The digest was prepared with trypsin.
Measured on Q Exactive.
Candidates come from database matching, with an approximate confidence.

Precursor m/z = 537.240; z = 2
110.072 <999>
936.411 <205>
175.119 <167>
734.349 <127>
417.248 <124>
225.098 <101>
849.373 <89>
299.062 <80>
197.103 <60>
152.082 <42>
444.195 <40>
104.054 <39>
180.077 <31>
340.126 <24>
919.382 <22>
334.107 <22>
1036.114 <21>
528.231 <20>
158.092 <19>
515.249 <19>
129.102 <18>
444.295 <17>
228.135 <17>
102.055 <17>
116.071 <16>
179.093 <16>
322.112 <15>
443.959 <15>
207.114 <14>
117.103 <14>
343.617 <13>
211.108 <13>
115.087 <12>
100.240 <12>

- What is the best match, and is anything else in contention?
  HSDMADLER
Match probability: 0.99

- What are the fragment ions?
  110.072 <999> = immonium H
936.411 <205> = y(8)
175.119 <167> = y(1)
734.349 <127> = y(6)
417.248 <124> = y(3)
225.098 <101> = b(2)
849.373 <89> = y(7)
299.062 <80> = ?
197.103 <60> = a(2)
152.082 <42> = ?
444.195 <40> = ?
104.054 <39> = immonium M
180.077 <31> = ?
340.126 <24> = b(3)
919.382 <22> = y(8)-NH3
334.107 <22> = internal SDM
1036.114 <21> = ?
528.231 <20> = precursor-H2O++
158.092 <19> = y(1)-NH3
515.249 <19> = y(4)-NH3
129.102 <18> = ?
444.295 <17> = ?
228.135 <17> = ?
102.055 <17> = immonium E
116.071 <16> = ?
179.093 <16> = ?
322.112 <15> = b(3)-H2O
443.959 <15> = ?
207.114 <14> = ?
117.103 <14> = ?
343.617 <13> = ?
211.108 <13> = ?
115.087 <12> = ?
100.240 <12> = ?

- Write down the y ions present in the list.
  y1, y3, y6, y7 and y8.

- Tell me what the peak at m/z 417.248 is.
  m/z 417.248 is labelled y(3), which refers to the last 3 residues (LER), charge 1+.

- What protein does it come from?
  8-amino-7-ketopelargonate synthase (HMPREF9195_00876, A0AA87NRD8, Treponema medium), residues 155 to 163.